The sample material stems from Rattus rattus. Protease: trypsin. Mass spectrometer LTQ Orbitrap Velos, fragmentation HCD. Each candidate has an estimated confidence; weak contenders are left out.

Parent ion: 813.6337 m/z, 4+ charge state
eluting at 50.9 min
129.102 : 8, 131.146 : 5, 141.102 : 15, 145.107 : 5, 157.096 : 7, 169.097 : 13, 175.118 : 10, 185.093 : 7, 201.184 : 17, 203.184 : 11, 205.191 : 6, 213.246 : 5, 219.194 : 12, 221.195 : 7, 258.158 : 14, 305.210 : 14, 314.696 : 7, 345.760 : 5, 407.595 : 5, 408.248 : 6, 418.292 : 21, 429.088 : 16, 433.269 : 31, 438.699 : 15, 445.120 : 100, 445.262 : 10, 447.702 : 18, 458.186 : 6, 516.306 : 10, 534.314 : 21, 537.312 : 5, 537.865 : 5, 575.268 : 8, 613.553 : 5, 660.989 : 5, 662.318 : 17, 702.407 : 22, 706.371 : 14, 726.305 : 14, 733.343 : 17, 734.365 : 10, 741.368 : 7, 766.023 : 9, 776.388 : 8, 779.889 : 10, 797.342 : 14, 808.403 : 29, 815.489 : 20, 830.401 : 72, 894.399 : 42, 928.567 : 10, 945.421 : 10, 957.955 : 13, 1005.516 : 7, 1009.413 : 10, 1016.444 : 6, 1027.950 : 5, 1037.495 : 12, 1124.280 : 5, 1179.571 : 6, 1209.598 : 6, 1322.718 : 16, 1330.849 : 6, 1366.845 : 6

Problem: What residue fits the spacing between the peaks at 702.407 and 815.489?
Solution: Observed 113.082, residue mass 113.084, matched to leucine or isoleucine (L/I).

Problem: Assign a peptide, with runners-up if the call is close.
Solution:
1. [iTRAQ8plex]-QTPALLSSHGDM[Oxidation]GPSDTGVADPASSEM[Oxidation]TR [99%]

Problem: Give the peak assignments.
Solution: 175.118: y1, 258.158: y2-H2O, 305.210: whole tag, 433.269: b1, 438.699: y8-H2O^2, 447.702: y8^2, 458.186: internal PSDTG, 516.306: b2-H2O, 534.314: b2, 575.268: y5-CH4SO, 702.407: b4, 706.371: b11^2, 726.305: y6, 733.343: y7-CH4SO, 779.889: b12^2, 797.342: y7, 808.403: b13^2, 815.489: b5, 830.401: y8-CH4SO, 894.399: y8, 928.567: b6, 945.421: y9-CH4SO, 957.955: b16^2, 1009.413: y9